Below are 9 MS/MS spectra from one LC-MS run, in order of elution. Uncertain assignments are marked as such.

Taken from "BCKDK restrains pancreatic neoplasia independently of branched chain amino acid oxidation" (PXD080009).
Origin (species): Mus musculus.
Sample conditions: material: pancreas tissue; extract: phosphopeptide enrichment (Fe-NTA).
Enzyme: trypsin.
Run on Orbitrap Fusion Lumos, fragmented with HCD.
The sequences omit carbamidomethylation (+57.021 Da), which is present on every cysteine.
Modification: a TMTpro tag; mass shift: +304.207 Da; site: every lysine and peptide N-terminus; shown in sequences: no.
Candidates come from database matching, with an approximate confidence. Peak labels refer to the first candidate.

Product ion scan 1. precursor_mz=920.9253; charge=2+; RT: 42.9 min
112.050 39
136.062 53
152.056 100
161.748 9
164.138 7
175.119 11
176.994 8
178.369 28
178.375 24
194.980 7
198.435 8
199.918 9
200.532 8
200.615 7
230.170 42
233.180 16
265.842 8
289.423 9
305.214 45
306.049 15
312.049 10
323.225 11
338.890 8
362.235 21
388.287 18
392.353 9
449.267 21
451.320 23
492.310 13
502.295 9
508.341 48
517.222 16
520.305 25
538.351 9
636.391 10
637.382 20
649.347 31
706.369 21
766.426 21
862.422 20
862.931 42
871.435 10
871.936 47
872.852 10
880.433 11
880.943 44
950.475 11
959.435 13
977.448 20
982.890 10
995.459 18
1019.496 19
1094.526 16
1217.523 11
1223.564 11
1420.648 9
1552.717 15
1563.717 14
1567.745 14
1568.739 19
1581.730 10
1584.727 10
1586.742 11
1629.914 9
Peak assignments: 451.320 is y1, 508.341 is y2, 637.382 is y3, 766.426 is y4, 362.235 is b1, 449.267 is b2, 520.305 is b3, 649.347 is b4, 706.369 is b5, 950.475 is y6-H3PO4, 1094.526 is y8-H3PO4, 1223.564 is y9-H3PO4, 502.295 is b3-H2O, 862.422 is b7-H3PO4, 977.448 is b8-H3PO4, 492.310 is a3, 871.936 is prec-H3PO4²⁺, 305.214 is intact tag
Peptide call: GSAEGSS[Phospho]DEEGK 85%; GSAEGS[Phospho]SDEEGK 15%
Precursor mass error: -1.3 ppm | Backbone bonds with an ion: 9 of 11 | Residues the ladder does not order: S6-D8

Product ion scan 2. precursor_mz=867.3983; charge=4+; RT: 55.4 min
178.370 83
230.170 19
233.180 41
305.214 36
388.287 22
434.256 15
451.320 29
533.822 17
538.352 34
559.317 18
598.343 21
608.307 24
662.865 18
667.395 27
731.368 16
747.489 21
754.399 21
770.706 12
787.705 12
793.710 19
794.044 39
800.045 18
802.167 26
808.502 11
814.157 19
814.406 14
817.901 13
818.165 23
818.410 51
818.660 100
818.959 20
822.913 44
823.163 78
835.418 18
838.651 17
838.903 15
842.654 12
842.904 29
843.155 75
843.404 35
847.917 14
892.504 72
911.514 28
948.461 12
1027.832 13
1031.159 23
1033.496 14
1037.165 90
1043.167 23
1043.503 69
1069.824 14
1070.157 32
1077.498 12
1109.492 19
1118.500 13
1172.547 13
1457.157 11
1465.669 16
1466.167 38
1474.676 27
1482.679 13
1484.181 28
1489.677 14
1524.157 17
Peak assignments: 451.320 is y1, 538.352 is y2, 667.395 is y3, 892.504 is y5, 608.307 is y7²⁺, 1474.676 is y10, 434.256 is b1, 533.822 is b4²⁺, 598.343 is b5²⁺, 662.865 is b6²⁺, 559.317 is y7-H3PO4²⁺, 817.901 is y12-H3PO4²⁺, 754.399 is b9-H3PO4²⁺, 1077.498 is b15-H3PO4²⁺, 842.904 is prec-H3PO4⁴⁺, 305.214 is intact tag, 843.155 is prec-H3PO4⁴⁺ M+1, 843.404 is prec-H3PO4⁴⁺ M+2
Peptide call: EKAEEEGGS[Phospho]EEEGSDRS[Phospho]PQESK 95%
Precursor mass error: -0.1 ppm | Backbone bonds with an ion: 10 of 21 | Residues the ladder does not order: K2-E4, G7-E12, G13-D15, R16-S17, P18-Q19

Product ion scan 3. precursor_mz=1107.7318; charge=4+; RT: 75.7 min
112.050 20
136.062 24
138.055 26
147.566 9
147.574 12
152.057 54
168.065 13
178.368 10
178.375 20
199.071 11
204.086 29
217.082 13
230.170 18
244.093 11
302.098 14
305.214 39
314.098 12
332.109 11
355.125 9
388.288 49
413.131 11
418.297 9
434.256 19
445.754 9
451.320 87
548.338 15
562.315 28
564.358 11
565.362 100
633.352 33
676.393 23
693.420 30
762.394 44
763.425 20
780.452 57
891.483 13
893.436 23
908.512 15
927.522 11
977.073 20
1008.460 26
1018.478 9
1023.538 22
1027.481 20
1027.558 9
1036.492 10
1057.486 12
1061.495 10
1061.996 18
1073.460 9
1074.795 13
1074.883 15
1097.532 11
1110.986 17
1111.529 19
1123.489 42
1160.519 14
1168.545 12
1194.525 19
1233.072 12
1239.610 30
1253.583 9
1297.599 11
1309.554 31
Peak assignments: 451.320 is y1, 565.362 is y2, 693.420 is y3, 780.452 is y4, 908.512 is y5, 1023.538 is y6, 1239.610 is y8, 434.256 is b1, 562.315 is b2, 633.352 is b3, 762.394 is b4, 893.436 is b5, 1008.460 is b6, 1123.489 is b7, 1194.525 is b8, 1309.554 is b9, 548.338 is y2-NH3, 676.393 is y3-NH3, 763.425 is y4-NH3, 891.483 is y5-NH3, 445.754 is y5-H2O²⁺, 1027.481 is b13-H3PO4²⁺, 1110.986 is b14-H3PO4²⁺, 1160.519 is b15-H3PO4²⁺, 199.071 is int. SE-H2O, 217.082 is int. SE, 244.093 is int. NE, 302.098 is int. DDA, 314.098 is int. SED-H2O, 332.109 is int. SED, 305.214 is intact tag
Peptide call: EQAEMDDADNS[Phospho]EKS[Phospho]VNEENGEVSEDQSQNK 95%
Precursor mass error: -2.5 ppm | Backbone bonds with an ion: 16 of 29 | Residues the ladder does not order: N10-V22, S23-E24

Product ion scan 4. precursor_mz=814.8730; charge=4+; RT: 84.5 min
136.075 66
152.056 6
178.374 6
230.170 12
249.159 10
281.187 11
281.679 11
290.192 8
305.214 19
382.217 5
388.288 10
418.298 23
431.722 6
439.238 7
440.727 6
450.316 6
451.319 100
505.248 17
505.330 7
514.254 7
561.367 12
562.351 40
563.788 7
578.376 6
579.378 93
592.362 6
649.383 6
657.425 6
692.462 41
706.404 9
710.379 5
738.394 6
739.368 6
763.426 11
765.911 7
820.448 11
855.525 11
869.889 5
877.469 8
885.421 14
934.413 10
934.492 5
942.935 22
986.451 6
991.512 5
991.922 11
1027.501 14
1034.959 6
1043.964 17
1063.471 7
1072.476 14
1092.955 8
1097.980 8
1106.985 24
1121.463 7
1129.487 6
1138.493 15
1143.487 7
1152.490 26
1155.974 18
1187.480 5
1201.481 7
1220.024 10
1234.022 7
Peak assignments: 451.319 is y1, 579.378 is y2, 290.192 is y2²⁺, 692.462 is y3, 855.525 is y4, 418.298 is b1, 505.330 is b2, 592.362 is b3, 649.383 is b4, 706.404 is b5, 763.426 is b6, 820.448 is b7, 877.469 is b8, 934.492 is b9, 991.512 is b10, 869.889 is b16²⁺, 934.413 is b17²⁺, 991.922 is b18²⁺, 1092.955 is b20²⁺, 1121.463 is b21²⁺, 1201.481 is b22²⁺, 561.367 is y2-H2O, 562.351 is y2-NH3, 281.679 is y2-NH3²⁺, 739.368 is b15-H3PO4²⁺, 885.421 is b17-H3PO4²⁺, 942.935 is b18-H3PO4²⁺, 986.451 is b19-H3PO4²⁺, 1043.964 is b20-H3PO4²⁺, 1072.476 is b21-H3PO4²⁺, 1152.490 is b22-H3PO4²⁺, 1234.022 is b23-H3PO4²⁺, 136.075 is imm Y, 305.214 is intact tag
Peptide call: LSSGGGGGGGSS[Phospho]SSRYEDSDGCYLQK 25%; LSSGGGGGGGSSS[Phospho]SRYEDSDGCYLQK 25%; LSSGGGGGGGSSSS[Phospho]RYEDSDGCYLQK 25%; LSSGGGGGGGS[Phospho]SSSRYEDSDGCYLQK 20%

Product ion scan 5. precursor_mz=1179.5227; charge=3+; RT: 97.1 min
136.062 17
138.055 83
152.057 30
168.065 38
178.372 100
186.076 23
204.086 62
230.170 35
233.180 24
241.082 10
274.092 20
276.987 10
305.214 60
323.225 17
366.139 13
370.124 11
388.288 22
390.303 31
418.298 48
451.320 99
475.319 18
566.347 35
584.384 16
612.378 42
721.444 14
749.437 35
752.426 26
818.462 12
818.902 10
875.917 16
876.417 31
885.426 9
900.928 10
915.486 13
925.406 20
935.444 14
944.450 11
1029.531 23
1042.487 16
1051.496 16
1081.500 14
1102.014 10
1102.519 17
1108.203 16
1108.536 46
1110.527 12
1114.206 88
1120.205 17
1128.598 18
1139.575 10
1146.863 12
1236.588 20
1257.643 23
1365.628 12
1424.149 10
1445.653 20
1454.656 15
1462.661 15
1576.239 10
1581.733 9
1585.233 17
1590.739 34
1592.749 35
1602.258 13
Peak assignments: 451.320 is y1, 566.347 is y2, 752.426 is y3, 915.486 is y4, 1029.531 is y5, 1128.598 is y6, 1257.643 is y7, 1102.014 is y15²⁺, 418.298 is b1, 475.319 is b2, 612.378 is b3, 749.437 is b4, 1110.527 is y16-H3PO4²⁺, 818.462 is b5-H3PO4, 1236.588 is b9-H3PO4, 900.928 is b14-H3PO4²⁺, 390.303 is a1, 584.384 is a3, 721.444 is a4, 1146.863 is prec-H3PO4³⁺, 305.214 is intact tag, 1102.519 is y15²⁺ M+1
Peptide call: IGHHS[Phospho]TSDDSSAYRS[Phospho]VDEVNYWDK 40%; IGHHSTS[Phospho]DDSSAYRS[Phospho]VDEVNYWDK 20%; IGHHST[Phospho]SDDSSAYRS[Phospho]VDEVNYWDK 10%; IGHHS[Phospho]TSDDS[Phospho]SAYRSVDEVNYWDK 5%; another sequence or form 25%

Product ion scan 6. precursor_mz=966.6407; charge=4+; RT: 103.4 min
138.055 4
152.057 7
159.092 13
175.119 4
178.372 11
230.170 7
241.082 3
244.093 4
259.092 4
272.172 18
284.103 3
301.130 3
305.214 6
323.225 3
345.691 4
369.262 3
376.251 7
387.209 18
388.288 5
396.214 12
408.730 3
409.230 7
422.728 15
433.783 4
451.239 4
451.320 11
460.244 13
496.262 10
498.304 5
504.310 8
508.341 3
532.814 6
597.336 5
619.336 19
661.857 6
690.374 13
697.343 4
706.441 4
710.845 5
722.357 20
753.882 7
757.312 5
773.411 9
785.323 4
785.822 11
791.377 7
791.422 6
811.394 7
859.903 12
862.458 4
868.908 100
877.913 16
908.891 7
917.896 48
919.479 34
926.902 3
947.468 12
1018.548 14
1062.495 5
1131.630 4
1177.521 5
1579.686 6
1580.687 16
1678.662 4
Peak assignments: 175.119 is y1, 272.172 is y2, 409.230 is y3, 496.262 is y4, 722.357 is y6, 376.251 is b1, 504.310 is b2, 619.336 is b3, 690.374 is b4, 791.422 is b5, 862.458 is b6, 919.479 is b7, 1018.548 is b8, 1131.630 is b9, 791.377 is y7-H3PO4, 947.468 is y9-H3PO4, 1062.495 is y10-H3PO4, 1177.521 is y11-H3PO4, 773.411 is b5-H2O, 159.092 is imm W, 305.214 is intact tag
Peptide call: AQDATAGVLWNEEDT[Phospho]DEDEDDDGVS[Phospho]PESHPR 99%
Precursor mass error: +0.2 ppm | Backbone bonds with an ion: 14 of 30 | Residues the ladder does not order: W10-S25, P26-E27

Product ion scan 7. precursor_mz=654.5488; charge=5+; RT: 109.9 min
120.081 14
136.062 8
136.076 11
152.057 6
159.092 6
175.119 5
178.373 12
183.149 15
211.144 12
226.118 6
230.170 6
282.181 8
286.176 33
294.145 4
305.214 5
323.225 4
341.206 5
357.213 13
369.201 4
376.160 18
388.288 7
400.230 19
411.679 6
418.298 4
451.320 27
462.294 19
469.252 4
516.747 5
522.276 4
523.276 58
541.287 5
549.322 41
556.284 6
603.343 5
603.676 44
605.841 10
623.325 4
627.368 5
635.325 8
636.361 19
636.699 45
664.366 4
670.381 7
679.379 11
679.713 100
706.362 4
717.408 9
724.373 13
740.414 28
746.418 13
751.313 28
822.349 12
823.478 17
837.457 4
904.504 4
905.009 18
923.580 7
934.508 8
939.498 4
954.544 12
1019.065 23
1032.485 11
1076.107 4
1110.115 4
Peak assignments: 175.119 is y1, 400.230 is y3, 751.313 is y6, 376.160 is y6²⁺, 822.349 is y7, 411.679 is y7²⁺, 1032.485 is y9, 516.747 is y9²⁺, 923.580 is b3, 462.294 is b3²⁺, 823.478 is b10²⁺, 549.322 is b10³⁺, 905.009 is b11²⁺, 603.676 is b11³⁺, 954.544 is b12²⁺, 636.699 is b12³⁺, 1019.065 is b13²⁺, 679.713 is b13³⁺, 717.408 is b14³⁺, 746.418 is b15³⁺, 469.252 is y4-H3PO4, 556.284 is y5-H3PO4, 724.373 is y7-H3PO4, 837.457 is y8-H3PO4, 934.508 is y9-H3PO4, 1110.115 is b15-H2O²⁺, 183.149 is int. PL-CO, 211.144 is int. PL, 226.118 is int. PQ, 282.181 is int. PLA, 136.076 is imm Y, 305.214 is intact tag
Peptide call: KADGPRPSLDYVELSPLAPSS[Phospho]PQR 95%
Precursor mass error: -2.3 ppm | Backbone bonds with an ion: 11 of 23 | Residues the ladder does not order: K1-D3, G4-D10, P16-L17, P19-S21, P22-Q23

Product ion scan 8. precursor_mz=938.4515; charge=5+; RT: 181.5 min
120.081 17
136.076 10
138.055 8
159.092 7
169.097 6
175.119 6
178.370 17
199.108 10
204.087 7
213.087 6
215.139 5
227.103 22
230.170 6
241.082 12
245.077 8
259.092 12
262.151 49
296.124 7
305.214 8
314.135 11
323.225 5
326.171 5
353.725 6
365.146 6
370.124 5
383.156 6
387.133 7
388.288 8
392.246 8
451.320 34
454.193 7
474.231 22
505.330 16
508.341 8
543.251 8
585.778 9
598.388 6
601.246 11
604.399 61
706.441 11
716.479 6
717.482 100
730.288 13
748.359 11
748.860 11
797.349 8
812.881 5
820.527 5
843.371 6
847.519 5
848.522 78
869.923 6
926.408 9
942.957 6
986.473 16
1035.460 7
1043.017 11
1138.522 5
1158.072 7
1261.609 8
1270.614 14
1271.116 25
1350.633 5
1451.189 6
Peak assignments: 175.119 is y1, 262.151 is y2, 474.231 is y4, 797.349 is y13²⁺, 1035.460 is y17²⁺, 392.246 is b1, 505.330 is b2, 604.399 is b3, 717.482 is b4, 848.522 is b5, 543.251 is y5-H3PO4, 585.778 is y10-H3PO4²⁺, 748.359 is y13-H3PO4²⁺, 812.881 is y14-H3PO4²⁺, 942.957 is y16-H3PO4²⁺, 986.473 is y17-H3PO4²⁺, 1043.017 is y18-H3PO4²⁺, 1270.614 is y22-H3PO4²⁺, 1350.633 is y23-H3PO4²⁺, 820.527 is a5, 199.108 is int. PE-CO, 213.087 is int. PD, 215.139 is int. IT, 227.103 is int. PE, 241.082 is int. EE-H2O, 245.077 is int. ED, 259.092 is int. EE, 296.124 is int. PES-H2O, 314.135 is int. PES, 326.171 is int. PLD, 387.133 is int. CPE, 601.246 is int. PESSAE, 120.081 is imm F, 305.214 is intact tag, 748.860 is y13-H3PO4²⁺ M+1, 1271.116 is y22-H3PO4²⁺ M+1
Peptide call: SLVLMPESSAEEITVCPETQLSFLEPLDLNREDS[Phospho]PDSR 90%
Precursor mass error: -0.8 ppm | Backbone bonds with an ion: 10 of 37 | Residues the ladder does not order: P6-L21, S22-E25, P26-S34, P35-D36

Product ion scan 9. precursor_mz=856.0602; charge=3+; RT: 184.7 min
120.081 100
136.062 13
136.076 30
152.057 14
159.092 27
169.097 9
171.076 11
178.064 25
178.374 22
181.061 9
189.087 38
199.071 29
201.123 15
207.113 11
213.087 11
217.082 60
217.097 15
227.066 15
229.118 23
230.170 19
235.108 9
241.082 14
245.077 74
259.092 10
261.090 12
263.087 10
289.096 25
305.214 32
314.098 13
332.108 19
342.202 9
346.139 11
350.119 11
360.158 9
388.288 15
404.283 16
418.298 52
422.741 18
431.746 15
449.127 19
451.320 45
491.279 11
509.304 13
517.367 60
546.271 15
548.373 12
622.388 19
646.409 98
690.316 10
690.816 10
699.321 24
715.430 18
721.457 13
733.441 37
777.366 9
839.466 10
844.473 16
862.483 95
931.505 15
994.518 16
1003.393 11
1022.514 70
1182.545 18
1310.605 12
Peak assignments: 263.087 is y2, 350.119 is y3, 418.298 is b1, 517.367 is b2, 646.409 is b3, 733.441 is b4, 862.483 is b5, 1022.514 is b6, 1182.545 is b7, 1310.605 is b8, 245.077 is y2-H2O, 332.108 is y3-H2O, 715.430 is b4-H2O, 844.473 is b5-H2O, 994.518 is a6, 189.087 is int. ES-CO, 199.071 is int. ES-H2O, 201.123 is int. SL, 207.113 is int. FS-CO, 217.082 is int. ES, 217.097 is int. FS-H2O, 229.118 is int. VE, 235.108 is int. FS, 261.090 is int. EM, 289.096 is int. CQ, 342.202 is int. LVE, 360.158 is int. VEM, 449.127 is int. CCQ, 120.081 is imm F, 305.214 is intact tag
Peptide call: LVESECCQSSLVEMIFSED 99%
Precursor mass error: -0.8 ppm | Backbone bonds with an ion: 10 of 18 | Residues the ladder does not order: S9-F16, E18-D19